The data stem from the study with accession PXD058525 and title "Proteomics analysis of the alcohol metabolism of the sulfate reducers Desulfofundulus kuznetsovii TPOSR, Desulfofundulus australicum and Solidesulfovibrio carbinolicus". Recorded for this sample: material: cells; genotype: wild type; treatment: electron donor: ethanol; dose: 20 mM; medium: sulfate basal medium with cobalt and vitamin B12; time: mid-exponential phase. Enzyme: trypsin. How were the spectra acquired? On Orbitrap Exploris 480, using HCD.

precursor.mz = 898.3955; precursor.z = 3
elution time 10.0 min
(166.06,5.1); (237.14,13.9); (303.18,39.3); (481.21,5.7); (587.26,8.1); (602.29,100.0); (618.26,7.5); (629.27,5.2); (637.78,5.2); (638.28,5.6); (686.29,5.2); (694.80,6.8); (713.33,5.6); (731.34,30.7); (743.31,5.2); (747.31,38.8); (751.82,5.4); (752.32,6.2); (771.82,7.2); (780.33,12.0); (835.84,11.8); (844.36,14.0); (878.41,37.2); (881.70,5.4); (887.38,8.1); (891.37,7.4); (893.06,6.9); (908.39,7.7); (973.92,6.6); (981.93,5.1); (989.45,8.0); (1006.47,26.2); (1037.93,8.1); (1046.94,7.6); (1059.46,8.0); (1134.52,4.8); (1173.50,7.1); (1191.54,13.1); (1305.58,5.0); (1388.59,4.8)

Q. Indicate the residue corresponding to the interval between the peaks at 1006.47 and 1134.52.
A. The step is 128.05; glutamine (Q) has residue mass 128.06 and matches it.

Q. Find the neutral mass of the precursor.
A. M = (m/z − 1.00728) × 3 = 2692.165 Da.

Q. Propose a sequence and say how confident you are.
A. VHEDHEPTNNTNNGQQFEPSDQR
Reliability: 0.99

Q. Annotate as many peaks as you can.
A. b2 (237.14), y2 (303.18), b4 (481.21), b10^2 (587.26), y5 (602.29), b5 (618.26), b11-17^2 (629.27), b11^2 (637.78), b11^2+i (638.28), b12-17^2 (686.29), b12^2 (694.80), y6-18 (713.33), y6 (731.34), b13-17^2 (743.31), b6 (747.31), b13^2 (751.82), y13-17^2 (752.32), b14-17^2 (771.82), b14^2 (780.33), b15-17^2 (835.84), b7 (844.36), y7 (878.41), b16^2 (908.39), b17^2 (981.93), y8 (1006.47), b18-17^2 (1037.93), b9 (1059.46), y9 (1134.52), b10 (1173.50), y10 (1191.54), y11 (1305.58), b12 (1388.59)

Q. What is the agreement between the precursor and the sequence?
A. The computed m/z is 898.3905; the error is therefore +5.5 ppm.